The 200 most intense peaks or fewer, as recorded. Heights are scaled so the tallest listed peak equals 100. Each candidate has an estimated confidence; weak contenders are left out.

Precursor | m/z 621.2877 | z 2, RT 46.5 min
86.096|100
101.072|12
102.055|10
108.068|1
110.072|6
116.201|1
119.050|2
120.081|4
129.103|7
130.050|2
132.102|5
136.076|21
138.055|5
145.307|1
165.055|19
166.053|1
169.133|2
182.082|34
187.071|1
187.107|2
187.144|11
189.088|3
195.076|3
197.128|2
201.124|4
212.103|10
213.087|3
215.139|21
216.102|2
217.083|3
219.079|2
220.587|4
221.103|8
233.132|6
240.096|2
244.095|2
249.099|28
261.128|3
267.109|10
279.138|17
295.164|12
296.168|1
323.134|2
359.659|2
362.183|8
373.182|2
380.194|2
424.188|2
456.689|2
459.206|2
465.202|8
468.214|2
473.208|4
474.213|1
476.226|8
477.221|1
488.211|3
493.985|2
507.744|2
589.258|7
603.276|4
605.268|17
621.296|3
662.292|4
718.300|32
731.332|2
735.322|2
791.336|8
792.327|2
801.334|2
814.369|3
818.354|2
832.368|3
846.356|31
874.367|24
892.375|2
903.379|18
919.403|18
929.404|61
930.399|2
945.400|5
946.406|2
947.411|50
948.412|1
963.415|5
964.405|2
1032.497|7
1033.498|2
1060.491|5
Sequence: DTRDTEQTLY
Est. probability: 0.99
Formula: C51H80N14O22
Calculated mass: 1240.5572 Da
Mass error: +3.0 ppm
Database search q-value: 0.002
Source protein: Laminin subunit beta-2 (LAMB2, P55268)
Location: 1631-1640
Peak labels:
  86.096 immonium L/I
  929.404 b8-18
  947.411 b8
  182.082 y1
  718.300 b6
  846.356 b7
  215.139 TL internal
  136.076 immonium Y
  295.164 y2
  101.072 immonium Q
  187.144 TL-28 internal
  102.055 immonium E
  465.202 b8-18^2
  1032.497 a9
  589.258 b5
  1060.491 b9
  217.083 b2
  488.211 b4
  189.088 a2
  373.182 b3
  197.128 TL-18 internal
  359.659 b6^2
  1033.498 a9 M+1
  930.399 b8-18 M+1
  948.412 b8 M+1
  296.168 y2 M+1

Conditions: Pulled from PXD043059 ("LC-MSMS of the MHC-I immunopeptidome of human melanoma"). The sample was taken from Homo sapiens. Tissue or cell lysis in CHAPS buffer, MHC I immunoprecipitation with W6/32 antibody beads, acid elution, C18 stage-tip peptide isolation; nanoLC-MS/MS on Orbitrap (Q Exactive HF / HF-X), positive mode, data-dependent acquisition. Sample conditions: extract: MHC class I immunoprecipitated peptides. Take into account that no protease digestion was applied to these peptides.